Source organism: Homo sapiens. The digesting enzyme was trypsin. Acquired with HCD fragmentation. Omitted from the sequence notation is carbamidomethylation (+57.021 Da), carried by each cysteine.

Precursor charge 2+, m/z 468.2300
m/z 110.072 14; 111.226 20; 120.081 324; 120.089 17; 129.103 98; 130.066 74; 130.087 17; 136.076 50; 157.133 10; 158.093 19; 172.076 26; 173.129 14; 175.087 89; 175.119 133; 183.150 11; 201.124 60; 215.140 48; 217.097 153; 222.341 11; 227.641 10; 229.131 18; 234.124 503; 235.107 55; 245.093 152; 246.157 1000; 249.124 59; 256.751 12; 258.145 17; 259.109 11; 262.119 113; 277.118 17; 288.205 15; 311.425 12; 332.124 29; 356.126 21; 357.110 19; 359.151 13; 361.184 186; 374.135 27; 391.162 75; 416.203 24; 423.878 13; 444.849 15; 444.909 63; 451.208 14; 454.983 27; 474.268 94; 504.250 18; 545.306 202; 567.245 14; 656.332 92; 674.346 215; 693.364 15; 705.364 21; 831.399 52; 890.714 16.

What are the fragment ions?
175.119 [y1]; 246.157 [y2]; 361.184 [y3]; 474.268 [y4]; 545.306 [y5]; 674.346 [y6]; 262.119 [b2]; 391.162 [b3]; 158.093 [y1-NH3]; 229.131 [y2-NH3]; 656.332 [y6-H2O]; 245.093 [b2-NH3]; 374.135 [b3-NH3]; 234.124 [a2]; 249.124 [int(FE-CO)]; 259.109 [int(FE-H2O)]; 277.118 [int(FE)]; 120.081 [Imm-F]

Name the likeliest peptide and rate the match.
- NFEALN(deam)AR (90%)

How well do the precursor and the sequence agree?
The deviation from the calculated m/z of 468.2327 is -5.8 ppm.

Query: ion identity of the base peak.
m/z 246.157 is y2: the last 2 residues (AR), charge 1+.

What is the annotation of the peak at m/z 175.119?
m/z 175.119, ion y1, the last residue (R), charge 1+.